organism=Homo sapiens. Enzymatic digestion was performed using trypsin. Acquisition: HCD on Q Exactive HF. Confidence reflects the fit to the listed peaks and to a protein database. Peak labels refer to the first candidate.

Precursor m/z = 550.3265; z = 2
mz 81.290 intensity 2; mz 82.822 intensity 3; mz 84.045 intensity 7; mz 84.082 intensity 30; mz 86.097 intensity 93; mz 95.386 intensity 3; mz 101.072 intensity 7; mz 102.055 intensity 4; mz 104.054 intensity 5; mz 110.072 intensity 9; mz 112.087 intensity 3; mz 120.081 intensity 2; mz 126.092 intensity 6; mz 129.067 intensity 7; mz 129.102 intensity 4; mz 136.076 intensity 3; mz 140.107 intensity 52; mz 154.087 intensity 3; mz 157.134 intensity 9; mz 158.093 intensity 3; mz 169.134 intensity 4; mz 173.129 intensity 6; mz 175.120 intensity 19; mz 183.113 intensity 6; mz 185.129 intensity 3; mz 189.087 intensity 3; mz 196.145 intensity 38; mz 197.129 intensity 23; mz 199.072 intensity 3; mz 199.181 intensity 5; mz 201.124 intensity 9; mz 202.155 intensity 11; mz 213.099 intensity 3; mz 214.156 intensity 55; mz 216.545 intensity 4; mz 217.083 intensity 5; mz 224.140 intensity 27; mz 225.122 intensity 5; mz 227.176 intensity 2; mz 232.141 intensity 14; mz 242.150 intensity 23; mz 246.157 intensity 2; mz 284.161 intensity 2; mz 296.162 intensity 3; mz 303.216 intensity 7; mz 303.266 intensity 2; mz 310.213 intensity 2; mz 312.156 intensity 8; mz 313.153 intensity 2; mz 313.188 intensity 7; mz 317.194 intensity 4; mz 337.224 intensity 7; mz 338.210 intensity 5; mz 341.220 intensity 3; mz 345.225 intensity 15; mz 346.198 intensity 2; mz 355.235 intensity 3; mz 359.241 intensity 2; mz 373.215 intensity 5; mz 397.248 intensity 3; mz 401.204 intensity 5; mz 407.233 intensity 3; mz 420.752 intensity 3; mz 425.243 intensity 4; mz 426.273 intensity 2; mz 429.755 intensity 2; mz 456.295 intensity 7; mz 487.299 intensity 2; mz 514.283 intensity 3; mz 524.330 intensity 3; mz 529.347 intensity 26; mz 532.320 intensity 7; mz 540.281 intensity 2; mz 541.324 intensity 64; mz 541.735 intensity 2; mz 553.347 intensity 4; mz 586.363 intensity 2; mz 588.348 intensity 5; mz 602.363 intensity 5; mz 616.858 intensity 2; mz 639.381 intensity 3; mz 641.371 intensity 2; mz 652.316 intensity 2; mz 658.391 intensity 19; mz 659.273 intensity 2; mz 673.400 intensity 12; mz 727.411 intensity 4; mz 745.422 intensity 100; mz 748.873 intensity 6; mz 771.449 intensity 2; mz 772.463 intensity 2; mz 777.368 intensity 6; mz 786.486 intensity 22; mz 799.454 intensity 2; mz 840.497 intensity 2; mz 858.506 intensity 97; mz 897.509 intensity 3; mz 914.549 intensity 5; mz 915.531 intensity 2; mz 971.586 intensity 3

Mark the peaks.
84.045 → Imm-E-H2O
86.097 → Imm-L/I
101.072 → a1+
102.055 → Imm-E
112.087 → Imm-R-NH3
158.093 → y1-NH3+
173.129 → internal IS-CO
175.120 → y1+
183.113 → internal IS-H2O
189.087 → internal SE-CO
199.072 → internal SE-H2O
199.181 → internal II-CO
201.124 → internal IS
214.156 → a2+
217.083 → internal SE
224.140 → b2-H2O+
225.122 → b2-NH3+
227.176 → internal II
232.141 → y2+
242.150 → b2+
337.224 → b3-H2O+
338.210 → b3-NH3+
345.225 → y3+
355.235 → b3+
373.215 → y6++
401.204 → internal SEK(prop)
420.752 → y7-H2O++
425.243 → b4-NH3+
429.755 → y7++
529.347 → y4+
541.324 → precursor-H2O++
658.391 → y5+
727.411 → y6-H2O+
745.422 → y6+
840.497 → y7-H2O+
858.506 → y7+
971.586 → y8+

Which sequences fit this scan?
QIISEK(prop)LGR - strong, 90%